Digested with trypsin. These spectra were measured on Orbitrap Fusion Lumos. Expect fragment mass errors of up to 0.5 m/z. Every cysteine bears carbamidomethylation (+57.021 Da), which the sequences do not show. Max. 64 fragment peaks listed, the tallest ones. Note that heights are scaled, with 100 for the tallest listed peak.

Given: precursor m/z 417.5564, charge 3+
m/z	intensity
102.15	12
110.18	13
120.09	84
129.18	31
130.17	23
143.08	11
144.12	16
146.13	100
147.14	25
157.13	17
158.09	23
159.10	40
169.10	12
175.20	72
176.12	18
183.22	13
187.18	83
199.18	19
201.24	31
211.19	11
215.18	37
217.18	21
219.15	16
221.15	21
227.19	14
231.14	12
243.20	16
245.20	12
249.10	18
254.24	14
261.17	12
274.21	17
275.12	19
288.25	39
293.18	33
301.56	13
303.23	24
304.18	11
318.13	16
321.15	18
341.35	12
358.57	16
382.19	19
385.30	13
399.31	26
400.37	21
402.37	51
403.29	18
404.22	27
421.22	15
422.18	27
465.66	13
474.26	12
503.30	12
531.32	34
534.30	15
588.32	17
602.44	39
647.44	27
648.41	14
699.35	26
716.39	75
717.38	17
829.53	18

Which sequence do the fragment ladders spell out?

Charge 3+ and m/z 417.5564 put the neutral mass of the precursor at 1249.647 Da.

In the y series, reading runs from the C-terminus and begins at water plus a proton (19.018):
y1 147.14: +128.12 = K/Q
y2 303.23: +156.09 = R
y3 402.37: +99.14 = V
y4 531.32: +128.95 = E
y5 602.44: +71.12 = A
y6 716.39: +113.95 = N
y7 829.53: +113.14 = L/I
From: last y ion; to: whole peptide (MH+); difference: 421.12 = residues not identified by this step

b ions: N-terminus first, starting mass one proton (1.007):
b2 321.15: +320.14 = perhaps C(+57.02) + C(+57.02)
b3 422.18: +101.03 = T

These steps get as far as {320.14}TLNAEVR(K/Q), leaving the gaps open. Read L as L or I.

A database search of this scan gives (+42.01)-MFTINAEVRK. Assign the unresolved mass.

Gap 320.14 -> (+42.01)-MF (320.119)
The peptide's calculated mass is 1249.649 Da.

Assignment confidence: very high, 99%
Ion assignments: 120.09 is Imm-F, 129.18 is y1-H2O, 146.13 is a1, 147.14 is y1, 293.18 is a2, 303.23 is y2, 321.15 is b2, 385.30 is y3-NH3, 402.37 is y3, 403.29 is y3 isotope, 404.22 is b3-H2O, 422.18 is b3, 531.32 is y4, 602.44 is y5, 716.39 is y6, 717.38 is y6 isotope, 829.53 is y7